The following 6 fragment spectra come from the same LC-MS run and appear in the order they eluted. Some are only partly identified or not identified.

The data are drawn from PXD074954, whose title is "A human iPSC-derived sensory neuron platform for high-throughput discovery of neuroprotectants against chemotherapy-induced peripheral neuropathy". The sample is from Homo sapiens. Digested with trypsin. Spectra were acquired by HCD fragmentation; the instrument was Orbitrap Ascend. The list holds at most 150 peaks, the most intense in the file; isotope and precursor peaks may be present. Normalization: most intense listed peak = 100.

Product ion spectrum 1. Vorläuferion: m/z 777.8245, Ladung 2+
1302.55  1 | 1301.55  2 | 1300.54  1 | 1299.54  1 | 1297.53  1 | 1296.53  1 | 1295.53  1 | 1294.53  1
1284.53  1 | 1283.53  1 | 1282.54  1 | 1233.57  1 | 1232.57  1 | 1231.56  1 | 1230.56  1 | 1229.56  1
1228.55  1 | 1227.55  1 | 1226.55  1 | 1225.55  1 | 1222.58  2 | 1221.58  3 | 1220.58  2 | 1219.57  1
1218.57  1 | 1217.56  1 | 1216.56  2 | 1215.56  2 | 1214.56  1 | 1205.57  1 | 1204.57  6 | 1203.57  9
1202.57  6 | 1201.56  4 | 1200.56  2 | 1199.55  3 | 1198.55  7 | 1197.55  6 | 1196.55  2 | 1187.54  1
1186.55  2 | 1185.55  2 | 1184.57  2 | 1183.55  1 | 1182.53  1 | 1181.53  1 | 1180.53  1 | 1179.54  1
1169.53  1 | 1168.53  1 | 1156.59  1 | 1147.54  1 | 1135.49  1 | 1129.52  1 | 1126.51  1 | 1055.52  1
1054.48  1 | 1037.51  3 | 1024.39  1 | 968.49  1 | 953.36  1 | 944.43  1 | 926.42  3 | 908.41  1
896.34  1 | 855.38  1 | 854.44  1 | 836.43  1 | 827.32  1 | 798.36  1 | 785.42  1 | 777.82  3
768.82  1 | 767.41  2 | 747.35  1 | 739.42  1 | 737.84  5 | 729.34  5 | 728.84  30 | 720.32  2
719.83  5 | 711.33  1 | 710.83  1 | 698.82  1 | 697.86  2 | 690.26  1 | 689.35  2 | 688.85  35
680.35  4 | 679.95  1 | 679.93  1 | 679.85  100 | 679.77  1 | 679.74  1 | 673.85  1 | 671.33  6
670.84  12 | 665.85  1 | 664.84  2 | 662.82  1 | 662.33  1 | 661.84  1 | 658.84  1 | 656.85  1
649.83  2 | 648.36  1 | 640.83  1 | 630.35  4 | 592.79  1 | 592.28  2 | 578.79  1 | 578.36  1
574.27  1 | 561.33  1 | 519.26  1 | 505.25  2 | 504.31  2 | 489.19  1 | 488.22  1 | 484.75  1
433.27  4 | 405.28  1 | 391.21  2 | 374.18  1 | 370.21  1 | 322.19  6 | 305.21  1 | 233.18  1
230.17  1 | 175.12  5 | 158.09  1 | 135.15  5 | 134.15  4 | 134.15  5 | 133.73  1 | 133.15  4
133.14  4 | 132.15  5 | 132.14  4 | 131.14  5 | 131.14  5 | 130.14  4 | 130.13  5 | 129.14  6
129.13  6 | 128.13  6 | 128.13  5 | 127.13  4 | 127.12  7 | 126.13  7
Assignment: (+304.21)-QAGS(+79.97)HSNS(+79.97)FR, very strong, 98%
Peak assignments: 126.13 reporter, 127.12 reporter, 127.13 reporter, 128.13 reporter, 128.13 reporter, 129.13 reporter, 129.14 reporter, 130.13 reporter, 130.14 reporter, 131.14 reporter, 131.14 reporter, 132.14 reporter, 132.15 reporter, 133.14 reporter, 133.15 reporter, 134.15 reporter, 134.15 reporter, 135.15 reporter, 158.09 y1-NH3, 175.12 y1, 305.21 whole tag, 322.19 y2, 391.21 y3-H3PO4, 405.28 a1, 433.27 b1, 484.75 b7-H3PO4++, 489.19 y3, 504.31 b2, 505.25 y4-H3PO4, 561.33 b3, 592.28 y5-H3PO4, 630.35 b4-H3PO4, 690.26 y5, 728.84 parent-H3PO4++, 729.34 parent-H3PO4++ M+1, 767.41 b5-H3PO4, 768.82 parent-H2O++, 777.82 parent++, 827.32 y6, 854.44 b6-H3PO4, 896.34 y7-H3PO4, 953.36 y8-H3PO4, 968.49 b7-H3PO4, 1024.39 y9-H3PO4, 1135.49 b8-H3PO4, 1282.54 b9-H3PO4

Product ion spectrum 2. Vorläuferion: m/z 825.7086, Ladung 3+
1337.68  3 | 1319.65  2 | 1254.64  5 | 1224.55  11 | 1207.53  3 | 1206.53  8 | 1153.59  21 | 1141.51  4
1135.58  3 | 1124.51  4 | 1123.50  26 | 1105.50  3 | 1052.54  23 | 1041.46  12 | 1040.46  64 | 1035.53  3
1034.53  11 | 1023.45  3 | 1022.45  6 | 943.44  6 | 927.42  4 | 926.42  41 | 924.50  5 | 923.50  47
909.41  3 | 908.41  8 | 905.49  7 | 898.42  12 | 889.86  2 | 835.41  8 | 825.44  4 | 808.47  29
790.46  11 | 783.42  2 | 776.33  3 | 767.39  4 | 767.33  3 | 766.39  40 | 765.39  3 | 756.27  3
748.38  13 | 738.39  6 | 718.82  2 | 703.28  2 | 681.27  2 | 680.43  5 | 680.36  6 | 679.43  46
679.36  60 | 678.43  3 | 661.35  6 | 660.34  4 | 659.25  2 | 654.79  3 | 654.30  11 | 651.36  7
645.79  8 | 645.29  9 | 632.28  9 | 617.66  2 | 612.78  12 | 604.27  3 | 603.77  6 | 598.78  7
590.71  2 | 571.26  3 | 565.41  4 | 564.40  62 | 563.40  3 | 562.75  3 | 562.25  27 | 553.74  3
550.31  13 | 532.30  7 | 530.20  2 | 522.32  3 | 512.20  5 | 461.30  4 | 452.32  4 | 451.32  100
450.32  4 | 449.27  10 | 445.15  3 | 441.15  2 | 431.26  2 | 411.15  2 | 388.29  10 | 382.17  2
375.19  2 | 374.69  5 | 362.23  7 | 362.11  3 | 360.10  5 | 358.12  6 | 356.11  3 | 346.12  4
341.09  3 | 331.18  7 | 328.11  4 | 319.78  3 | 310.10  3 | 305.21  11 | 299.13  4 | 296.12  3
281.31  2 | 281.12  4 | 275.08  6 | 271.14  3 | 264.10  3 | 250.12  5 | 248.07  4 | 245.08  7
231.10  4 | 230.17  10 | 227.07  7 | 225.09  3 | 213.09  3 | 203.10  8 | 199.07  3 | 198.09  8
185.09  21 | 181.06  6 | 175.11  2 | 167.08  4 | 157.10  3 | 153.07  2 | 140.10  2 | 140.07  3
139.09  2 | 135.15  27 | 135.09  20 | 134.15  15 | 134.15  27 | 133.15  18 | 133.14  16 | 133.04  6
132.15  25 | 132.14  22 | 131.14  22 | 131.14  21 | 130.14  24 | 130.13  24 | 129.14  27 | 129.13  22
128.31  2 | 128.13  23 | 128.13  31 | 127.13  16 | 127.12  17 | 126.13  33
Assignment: (+304.21)-GSTESC(+57.02)NT(+79.97)TTEDEDLK(+304.21), weak, 60%; or (+304.21)-GSTESC(+57.02)NTT(+79.97)TEDEDLK(+304.21), very weak, 35%
Peak assignments for the first candidate: 126.13 reporter, 127.12 reporter, 127.13 reporter, 128.13 reporter, 128.13 reporter, 129.13 reporter, 129.14 reporter, 130.13 reporter, 130.14 reporter, 131.14 reporter, 131.14 reporter, 132.14 reporter, 132.15 reporter, 133.04 Imm-C(cam), 133.14 reporter, 133.15 reporter, 134.15 reporter, 134.15 reporter, 135.15 reporter, 175.11 int TT-CO, 185.09 int TT-H2O, 203.10 int TT, 213.09 int TE-H2O, 227.07 int ED-H2O, 231.10 int TE, 245.08 int ED, 248.07 int SC(+57.02), 275.08 int C(+57.02)N, 305.21 whole tag, 328.11 int TED-H2O, 346.12 int TED, 360.10 int DED, 362.11 int SC(+57.02)N, 362.23 b1, 431.26 b2-H2O, 449.27 b2, 451.32 y1, 452.32 y1 M+1, 522.32 a3, 532.30 b3-H2O, 550.31 b3, 564.40 y2, 565.41 y2 M+1, 651.36 a4, 661.35 b4-H2O, 679.36 b4, 679.43 y3, 680.36 b4 M+1, 680.43 y3 M+1, 738.39 a5, 748.38 b5-H2O, 766.39 b5, 767.39 b5 M+1, 790.46 y4-H2O, 808.47 y4, 898.42 a6, 905.49 y5-H2O, 908.41 b6-H2O, 909.41 b6-H2O M+1, 923.50 y5, 924.50 y5 M+1, 926.42 b6, 927.42 b6 M+1, 1022.45 b7-H2O, 1023.45 b7-H2O M+1, 1034.53 y6-H2O, 1035.53 y6-H2O M+1, 1040.46 b7, 1041.46 b7 M+1, 1052.54 y6, 1123.50 b8-H3PO4, 1124.51 b8-H3PO4 M+1, 1135.58 y7-H2O, 1153.59 y7, 1224.55 b9-H3PO4, 1254.64 y8, 1337.68 y9-H3PO4

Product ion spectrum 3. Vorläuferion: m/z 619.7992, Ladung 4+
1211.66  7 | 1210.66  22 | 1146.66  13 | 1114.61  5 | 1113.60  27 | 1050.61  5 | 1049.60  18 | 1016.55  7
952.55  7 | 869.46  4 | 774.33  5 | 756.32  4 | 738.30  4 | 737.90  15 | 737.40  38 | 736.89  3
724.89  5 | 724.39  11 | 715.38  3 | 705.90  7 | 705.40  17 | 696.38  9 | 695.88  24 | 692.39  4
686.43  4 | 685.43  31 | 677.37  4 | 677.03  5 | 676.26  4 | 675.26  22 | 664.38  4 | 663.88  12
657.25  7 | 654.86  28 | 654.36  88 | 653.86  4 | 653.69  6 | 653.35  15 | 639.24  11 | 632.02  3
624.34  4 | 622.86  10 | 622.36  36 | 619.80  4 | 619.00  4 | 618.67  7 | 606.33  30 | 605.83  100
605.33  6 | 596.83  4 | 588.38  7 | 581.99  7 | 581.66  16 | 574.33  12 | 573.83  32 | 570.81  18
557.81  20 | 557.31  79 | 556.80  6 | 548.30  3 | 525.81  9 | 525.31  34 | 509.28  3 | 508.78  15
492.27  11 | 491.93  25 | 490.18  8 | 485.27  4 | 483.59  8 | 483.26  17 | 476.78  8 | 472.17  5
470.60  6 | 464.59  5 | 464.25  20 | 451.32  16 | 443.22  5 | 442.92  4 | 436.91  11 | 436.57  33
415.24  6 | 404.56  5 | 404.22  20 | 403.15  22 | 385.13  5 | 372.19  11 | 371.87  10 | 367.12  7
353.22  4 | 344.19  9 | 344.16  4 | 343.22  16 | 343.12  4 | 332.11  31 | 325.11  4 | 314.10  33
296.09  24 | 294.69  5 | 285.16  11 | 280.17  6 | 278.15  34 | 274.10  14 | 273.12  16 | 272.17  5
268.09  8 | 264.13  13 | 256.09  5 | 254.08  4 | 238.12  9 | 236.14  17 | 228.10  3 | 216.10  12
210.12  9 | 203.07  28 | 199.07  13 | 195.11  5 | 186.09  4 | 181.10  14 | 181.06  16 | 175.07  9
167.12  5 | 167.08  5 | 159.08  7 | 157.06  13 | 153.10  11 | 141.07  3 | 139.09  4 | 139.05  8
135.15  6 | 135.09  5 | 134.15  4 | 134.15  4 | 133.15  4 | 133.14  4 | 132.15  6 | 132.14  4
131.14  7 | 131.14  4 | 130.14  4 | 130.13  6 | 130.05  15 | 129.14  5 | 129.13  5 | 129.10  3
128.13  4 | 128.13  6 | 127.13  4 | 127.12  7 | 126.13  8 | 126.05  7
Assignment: (+42.01)-SSDASQGVITT(+79.97)PPPPSM(+15.99)PHK(+304.21), strong, 95%
Peak assignments: 126.13 reporter, 127.12 reporter, 127.13 reporter, 128.13 reporter, 128.13 reporter, 129.13 reporter, 129.14 reporter, 130.13 reporter, 130.14 reporter, 131.14 reporter, 131.14 reporter, 132.14 reporter, 132.15 reporter, 133.14 reporter, 133.15 reporter, 134.15 reporter, 134.15 reporter, 135.15 reporter, 141.07 int AS-H2O, 159.08 int AS, 167.12 int PP-CO, 175.07 int SD-CO, 186.09 int QG, 195.11 int PP, 199.07 b2-H2O, 203.07 int SD, 216.10 int SQ, 256.09 int SDA-H2O, 273.12 int SQG, 274.10 int SDA, 285.16 int QGV, 294.69 y2++, 314.10 b3-H2O, 332.11 b3, 343.22 y3++, 344.16 int ASQG, 371.87 y7+++, 372.19 int SQGV, 385.13 b4-H2O, 403.15 b4, 404.22 y8+++, 404.56 y8+++ M+1, 436.57 y9+++, 436.91 y9+++ M+1, 451.32 y1, 472.17 b5-H2O, 476.78 y6-CH4SO++, 490.18 b5, 508.78 y6++, 509.28 y6++ M+1, 525.31 y7-CH4SO++, 525.81 y7-CH4SO++ M+1, 548.30 y7-H2O++, 557.31 y7++, 557.81 y7++ M+1, 573.83 y8-CH4SO++, 574.33 y8-CH4SO++ M+1, 588.38 y2, 596.83 y8-H2O++, 605.83 y8++, 606.33 y8++ M+1, 619.80 parent++++, 622.36 y9-CH4SO++, 622.86 y9-CH4SO++ M+1, 654.36 y9++, 654.86 y9++ M+1, 657.25 b7-H2O, 675.26 b7, 676.26 b7 M+1, 685.43 y3, 686.43 y3 M+1, 695.88 y10-H3PO4++, 696.38 y10-H3PO4++ M+1, 756.32 b8-H2O, 774.33 b8, 952.55 y6-CH4SO, 1016.55 y6, 1049.60 y7-CH4SO, 1050.61 y7-CH4SO M+1, 1113.60 y7, 1114.61 y7 M+1, 1146.66 y8-CH4SO, 1210.66 y8, 1211.66 y8 M+1

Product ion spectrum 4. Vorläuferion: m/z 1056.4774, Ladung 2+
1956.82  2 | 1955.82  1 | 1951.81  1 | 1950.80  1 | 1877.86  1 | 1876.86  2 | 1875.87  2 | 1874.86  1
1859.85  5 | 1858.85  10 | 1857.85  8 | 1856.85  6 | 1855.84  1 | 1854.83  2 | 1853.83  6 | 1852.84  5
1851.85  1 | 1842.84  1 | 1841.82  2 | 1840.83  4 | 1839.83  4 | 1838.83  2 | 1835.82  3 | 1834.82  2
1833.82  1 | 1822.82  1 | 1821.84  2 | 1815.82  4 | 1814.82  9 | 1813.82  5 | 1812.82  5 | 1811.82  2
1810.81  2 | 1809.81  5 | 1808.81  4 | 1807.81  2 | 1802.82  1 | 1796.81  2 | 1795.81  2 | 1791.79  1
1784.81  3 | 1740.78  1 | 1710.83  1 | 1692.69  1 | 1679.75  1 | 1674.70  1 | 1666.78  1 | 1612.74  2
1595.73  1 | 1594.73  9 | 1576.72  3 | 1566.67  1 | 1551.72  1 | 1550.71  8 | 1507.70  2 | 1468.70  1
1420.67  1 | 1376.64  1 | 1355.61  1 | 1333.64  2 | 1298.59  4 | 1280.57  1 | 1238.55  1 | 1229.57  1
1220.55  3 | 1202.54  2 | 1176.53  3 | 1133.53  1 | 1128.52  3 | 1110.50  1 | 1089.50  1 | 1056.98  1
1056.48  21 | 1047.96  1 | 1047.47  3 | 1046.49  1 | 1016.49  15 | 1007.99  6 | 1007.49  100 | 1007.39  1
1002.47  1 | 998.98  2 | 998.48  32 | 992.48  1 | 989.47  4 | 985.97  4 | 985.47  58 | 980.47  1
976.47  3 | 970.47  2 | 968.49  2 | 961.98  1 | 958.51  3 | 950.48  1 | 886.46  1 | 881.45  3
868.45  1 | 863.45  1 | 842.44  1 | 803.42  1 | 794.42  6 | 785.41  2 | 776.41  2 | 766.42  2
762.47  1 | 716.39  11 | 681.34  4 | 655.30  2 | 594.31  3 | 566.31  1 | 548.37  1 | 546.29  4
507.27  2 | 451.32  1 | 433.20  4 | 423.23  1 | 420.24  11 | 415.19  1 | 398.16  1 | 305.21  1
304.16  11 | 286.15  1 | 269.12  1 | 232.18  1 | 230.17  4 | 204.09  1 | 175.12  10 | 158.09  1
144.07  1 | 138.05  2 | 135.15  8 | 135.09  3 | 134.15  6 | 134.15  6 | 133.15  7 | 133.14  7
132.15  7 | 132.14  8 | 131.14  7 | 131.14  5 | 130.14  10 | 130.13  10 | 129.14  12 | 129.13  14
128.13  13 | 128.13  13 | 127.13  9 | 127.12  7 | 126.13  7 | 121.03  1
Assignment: (+304.21)-DSSSLSSC(+57.02)TS(+79.97)GILEER, very strong, 98%
Peak assignments: 126.13 reporter, 127.12 reporter, 127.13 reporter, 128.13 reporter, 128.13 reporter, 129.13 reporter, 129.14 reporter, 130.13 reporter, 130.14 reporter, 131.14 reporter, 131.14 reporter, 132.14 reporter, 132.15 reporter, 133.14 reporter, 133.15 reporter, 134.15 reporter, 134.15 reporter, 135.15 reporter, 158.09 y1-NH3, 175.12 y1, 286.15 y2-H2O, 304.16 y2, 305.21 whole tag, 415.19 y3-H2O, 420.24 b1, 433.20 y3, 507.27 b2, 546.29 y4, 566.31 a3, 594.31 b3, 681.34 b4, 716.39 y6, 766.42 a5, 776.41 b5-H2O, 785.41 y7-H3PO4, 794.42 b5, 863.45 b6-H2O, 881.45 b6, 886.46 y8-H3PO4, 950.48 b7-H2O, 968.49 b7, 1007.49 parent-H3PO4++, 1007.99 parent-H3PO4++ M+1, 1046.49 y9-H3PO4, 1047.47 parent-H2O++, 1047.96 parent-H2O++ M+1, 1056.48 parent++, 1056.98 parent++ M+1, 1110.50 b8-H2O, 1128.52 b8, 1133.53 y10-H3PO4, 1220.55 y11-H3PO4, 1229.57 b9, 1298.59 b10-H3PO4, 1333.64 y12-H3PO4, 1355.61 b11-H3PO4, 1420.67 y13-H3PO4, 1468.70 b12-H3PO4, 1507.70 y14-H3PO4, 1566.67 b12, 1594.73 y15-H3PO4, 1595.73 y15-H3PO4 M+1, 1674.70 y15-H2O, 1679.75 b13, 1692.69 y15, 1710.83 b14-H3PO4

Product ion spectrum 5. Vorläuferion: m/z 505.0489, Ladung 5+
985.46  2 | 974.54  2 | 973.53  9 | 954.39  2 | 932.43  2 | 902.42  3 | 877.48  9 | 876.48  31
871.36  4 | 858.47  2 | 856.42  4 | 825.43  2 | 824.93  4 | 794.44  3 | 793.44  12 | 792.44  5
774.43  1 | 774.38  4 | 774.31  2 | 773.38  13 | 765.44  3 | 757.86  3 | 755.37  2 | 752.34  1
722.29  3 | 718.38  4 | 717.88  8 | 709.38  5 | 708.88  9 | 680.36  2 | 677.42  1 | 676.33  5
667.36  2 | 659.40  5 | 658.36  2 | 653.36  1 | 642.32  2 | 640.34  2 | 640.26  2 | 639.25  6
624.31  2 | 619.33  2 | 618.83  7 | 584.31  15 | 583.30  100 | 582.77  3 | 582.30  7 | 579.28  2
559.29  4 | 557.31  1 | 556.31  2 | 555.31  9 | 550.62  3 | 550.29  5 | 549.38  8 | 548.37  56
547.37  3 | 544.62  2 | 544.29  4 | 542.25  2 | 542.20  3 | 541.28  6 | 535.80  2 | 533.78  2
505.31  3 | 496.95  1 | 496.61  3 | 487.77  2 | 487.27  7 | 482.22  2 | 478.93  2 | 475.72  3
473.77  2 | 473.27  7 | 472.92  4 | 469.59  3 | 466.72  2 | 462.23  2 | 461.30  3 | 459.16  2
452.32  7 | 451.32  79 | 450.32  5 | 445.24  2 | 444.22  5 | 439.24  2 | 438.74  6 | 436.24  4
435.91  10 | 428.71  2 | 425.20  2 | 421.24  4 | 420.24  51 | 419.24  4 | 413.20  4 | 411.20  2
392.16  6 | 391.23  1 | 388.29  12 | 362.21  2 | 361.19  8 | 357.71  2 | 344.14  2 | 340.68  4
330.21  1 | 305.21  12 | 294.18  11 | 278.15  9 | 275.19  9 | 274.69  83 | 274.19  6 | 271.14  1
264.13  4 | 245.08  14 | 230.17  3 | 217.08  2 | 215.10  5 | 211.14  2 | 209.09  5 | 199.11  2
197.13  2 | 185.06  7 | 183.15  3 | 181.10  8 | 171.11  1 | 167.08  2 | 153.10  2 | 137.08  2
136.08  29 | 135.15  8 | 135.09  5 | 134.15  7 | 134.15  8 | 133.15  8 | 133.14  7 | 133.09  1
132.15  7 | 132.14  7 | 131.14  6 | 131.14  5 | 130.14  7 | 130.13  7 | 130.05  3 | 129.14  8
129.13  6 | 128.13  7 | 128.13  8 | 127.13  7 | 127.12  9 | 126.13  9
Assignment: (+304.21)-DYPLT(+79.97)PPPS(+79.97)PTVDEPK(+304.21), strong, 85%; or (+304.21)-DYPLT(+79.97)PPPSPT(+79.97)VDEPK(+304.21), very weak, 15%
Peak assignments for the first candidate: 126.13 reporter, 127.12 reporter, 127.13 reporter, 128.13 reporter, 128.13 reporter, 129.13 reporter, 129.14 reporter, 130.13 reporter, 130.14 reporter, 131.14 reporter, 131.14 reporter, 132.14 reporter, 132.15 reporter, 133.14 reporter, 133.15 reporter, 134.15 reporter, 134.15 reporter, 135.15 reporter, 136.08 Imm-Y, 137.08 Imm-Y M+1, 171.11 int PT-CO, 181.10 int PT-H2O, 183.15 int PL-CO, 199.11 int PT, 211.14 int PL, 215.10 int VD, 217.08 int DE-CO, 245.08 int DE, 274.69 y2++, 275.19 y2++ M+1, 305.21 whole tag, 330.21 y3-H2O++, 344.14 int VDE, 392.16 int PLT(+79.97), 413.20 int PTVD, 420.24 b1, 421.24 b1 M+1, 451.32 y1, 452.32 y1 M+1, 459.16 int PPPS(+79.97), 542.25 int PTVDE, 548.37 y2, 549.38 y2 M+1, 555.31 a2, 556.31 a2 M+1, 583.30 b2, 584.31 b2 M+1, 659.40 y3-H2O, 677.42 y3, 680.36 b3, 765.44 a4, 774.43 y4-H2O, 792.44 y4, 793.44 b4, 794.44 b4 M+1, 876.48 b5-H3PO4, 877.48 b5-H3PO4 M+1, 973.53 b6-H3PO4, 974.54 b6-H3PO4 M+1

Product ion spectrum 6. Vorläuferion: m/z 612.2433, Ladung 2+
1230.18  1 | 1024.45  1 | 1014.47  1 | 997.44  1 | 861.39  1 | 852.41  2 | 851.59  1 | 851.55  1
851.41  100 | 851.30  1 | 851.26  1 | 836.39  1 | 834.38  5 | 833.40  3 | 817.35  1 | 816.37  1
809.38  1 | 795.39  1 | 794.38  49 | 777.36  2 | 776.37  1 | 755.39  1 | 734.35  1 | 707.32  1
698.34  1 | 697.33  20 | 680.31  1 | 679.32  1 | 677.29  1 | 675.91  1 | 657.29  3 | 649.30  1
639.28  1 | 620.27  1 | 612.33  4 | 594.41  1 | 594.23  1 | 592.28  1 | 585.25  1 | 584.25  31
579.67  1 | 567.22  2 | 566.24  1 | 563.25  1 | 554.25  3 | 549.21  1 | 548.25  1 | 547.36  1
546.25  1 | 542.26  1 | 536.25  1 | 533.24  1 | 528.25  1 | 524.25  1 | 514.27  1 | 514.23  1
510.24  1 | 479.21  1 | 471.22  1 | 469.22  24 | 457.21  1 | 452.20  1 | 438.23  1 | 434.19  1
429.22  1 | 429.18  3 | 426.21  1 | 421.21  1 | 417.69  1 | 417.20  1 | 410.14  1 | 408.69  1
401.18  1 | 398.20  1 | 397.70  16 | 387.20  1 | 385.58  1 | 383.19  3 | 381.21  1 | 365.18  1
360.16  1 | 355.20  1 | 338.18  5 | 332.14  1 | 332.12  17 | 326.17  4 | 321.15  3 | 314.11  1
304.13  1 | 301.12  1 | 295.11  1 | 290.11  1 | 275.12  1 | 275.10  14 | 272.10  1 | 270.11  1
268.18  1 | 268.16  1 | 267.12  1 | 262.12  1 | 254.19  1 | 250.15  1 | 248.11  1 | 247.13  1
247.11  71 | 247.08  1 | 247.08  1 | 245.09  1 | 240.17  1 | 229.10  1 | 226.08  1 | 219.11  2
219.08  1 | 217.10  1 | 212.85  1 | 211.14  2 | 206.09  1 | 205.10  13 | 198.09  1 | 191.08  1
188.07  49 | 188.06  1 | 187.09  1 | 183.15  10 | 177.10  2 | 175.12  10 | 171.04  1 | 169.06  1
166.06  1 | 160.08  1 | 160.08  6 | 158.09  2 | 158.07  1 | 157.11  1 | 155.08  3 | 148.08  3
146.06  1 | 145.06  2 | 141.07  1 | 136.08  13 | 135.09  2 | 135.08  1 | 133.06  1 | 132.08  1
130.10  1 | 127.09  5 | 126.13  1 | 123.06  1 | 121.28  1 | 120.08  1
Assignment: (+42.01)-S(+79.97)YGPLDMYR, very strong, 99%
Peak assignments: 126.13 reporter, 127.09 int GP-CO, 136.08 Imm-Y, 155.08 int GP, 157.11 y1-H2O, 158.09 y1-NH3, 175.12 y1, 183.15 int PL-CO, 211.14 int PL, 267.12 int MY-CO, 268.16 int GPL, 275.10 b2-H3PO4, 295.11 int MY, 321.15 y2-NH3, 326.17 int PLD, 332.12 b3-H3PO4, 338.18 y2, 360.16 int LDM, 383.19 int GPLD, 397.70 y6++, 398.20 y6++ M+1, 410.14 int DMY, 417.20 y7-H2O++, 417.69 y7-NH3++, 426.21 y7++, 429.18 b4-H3PO4, 452.20 y3-NH3, 457.21 int PLDM, 469.22 y3, 542.26 b5-H3PO4, 563.25 parent-H3PO4++, 566.24 y4-H2O, 567.22 y4-NH3, 584.25 y4, 585.25 y4 M+1, 620.27 int PLDMY, 657.29 b6-H3PO4, 679.32 y5-H2O, 680.31 y5-NH3, 697.33 y5, 698.34 y5 M+1, 776.37 y6-H2O, 777.36 y6-NH3, 794.38 y6, 795.39 y6 M+1, 833.40 y7-H2O, 834.38 y7-NH3, 851.41 y7, 852.41 y7 M+1, 997.44 y8-NH3, 1014.47 y8